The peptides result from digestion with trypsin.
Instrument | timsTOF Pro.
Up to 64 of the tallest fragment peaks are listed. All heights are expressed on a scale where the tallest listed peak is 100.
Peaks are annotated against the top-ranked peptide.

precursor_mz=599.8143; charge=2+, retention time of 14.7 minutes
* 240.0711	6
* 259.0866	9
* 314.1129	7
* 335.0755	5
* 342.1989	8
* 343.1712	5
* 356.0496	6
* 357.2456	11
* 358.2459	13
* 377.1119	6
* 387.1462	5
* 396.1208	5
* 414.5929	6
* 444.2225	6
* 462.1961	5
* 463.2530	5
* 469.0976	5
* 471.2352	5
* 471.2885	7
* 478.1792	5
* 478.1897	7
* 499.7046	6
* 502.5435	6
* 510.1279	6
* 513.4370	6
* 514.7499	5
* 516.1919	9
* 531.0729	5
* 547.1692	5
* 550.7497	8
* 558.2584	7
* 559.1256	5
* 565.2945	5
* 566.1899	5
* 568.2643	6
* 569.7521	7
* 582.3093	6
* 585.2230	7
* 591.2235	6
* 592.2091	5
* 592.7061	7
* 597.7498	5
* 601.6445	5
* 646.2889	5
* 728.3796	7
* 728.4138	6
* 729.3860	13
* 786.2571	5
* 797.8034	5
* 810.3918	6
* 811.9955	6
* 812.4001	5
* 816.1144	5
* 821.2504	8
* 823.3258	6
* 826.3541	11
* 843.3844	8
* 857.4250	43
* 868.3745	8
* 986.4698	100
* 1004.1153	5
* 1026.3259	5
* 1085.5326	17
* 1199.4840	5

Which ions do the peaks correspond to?
y_3+ +PLK (357.2456), y_4+ +N (471.2885), y_6+ +EQ (728.3796), y_7+ +E (857.4250), y_8+ +E (986.4698), y_9+ +V (1085.5326), b_3+ +IVE (342.1989), b_4+ +E (471.2352), y_5-NH3+ (582.3093), internal EEQ (387.1462)

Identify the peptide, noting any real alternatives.
IVEEEQNPLK - 0.99

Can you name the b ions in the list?
b3 and b4.

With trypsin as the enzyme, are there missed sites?
None.

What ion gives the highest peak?
What appears at m/z 986.4698 is y_8+, namely the last 8 residues (EEEQNPLK), charge 1+.